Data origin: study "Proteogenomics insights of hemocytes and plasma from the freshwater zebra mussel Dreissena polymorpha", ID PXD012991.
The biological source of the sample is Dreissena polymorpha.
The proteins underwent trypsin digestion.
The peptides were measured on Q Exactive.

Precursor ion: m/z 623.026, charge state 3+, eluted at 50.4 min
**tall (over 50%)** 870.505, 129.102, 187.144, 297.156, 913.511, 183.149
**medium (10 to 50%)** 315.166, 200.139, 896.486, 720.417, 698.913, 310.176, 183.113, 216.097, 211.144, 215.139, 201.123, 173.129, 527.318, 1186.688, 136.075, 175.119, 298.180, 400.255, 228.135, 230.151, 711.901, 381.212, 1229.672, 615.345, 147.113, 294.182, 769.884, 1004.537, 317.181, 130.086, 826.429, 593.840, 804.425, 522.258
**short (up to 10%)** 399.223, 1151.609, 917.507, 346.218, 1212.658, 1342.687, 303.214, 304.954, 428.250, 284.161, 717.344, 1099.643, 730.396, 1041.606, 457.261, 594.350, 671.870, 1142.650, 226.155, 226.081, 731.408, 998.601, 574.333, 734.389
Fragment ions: 175.119 is y1 +R; 346.218 is y2 +K(carb); 574.333 is y4 +VE; 913.511 is y7 +PIE; 457.261 is y7++; 1041.606 is y8 +K; 1142.650 is y9 +T; 1229.672 is y10 +S; 615.345 is y10++; 720.417 is y12++ +PI; 201.123 is b2 +VT; 315.166 is b3 +N; 428.250 is b4 +I; 896.486 is y7-NH3; 1212.658 is y10-NH3; 711.901 is y12-NH3++; 183.113 is b2-H2O; 297.156 is b3-H2O; 173.129 is a2; 400.255 is a4; 317.181 is internal STK; 399.223 is internal PIST; 527.318 is internal PISTK
Best candidate: VTNIPISTKPIEVEK(carb)R [85%]
Modifications: carbamylation on K15
Calculated monoisotopic mass: 1866.0575 Da
Protein match: Transglutaminase-like domain-containing protein (DPMN_165243, A0A9D4EVQ6)
Organism: Dreissena polymorpha
Order not shown by the fragments: V1-T2, P5-I6, P10-E12, V13-E14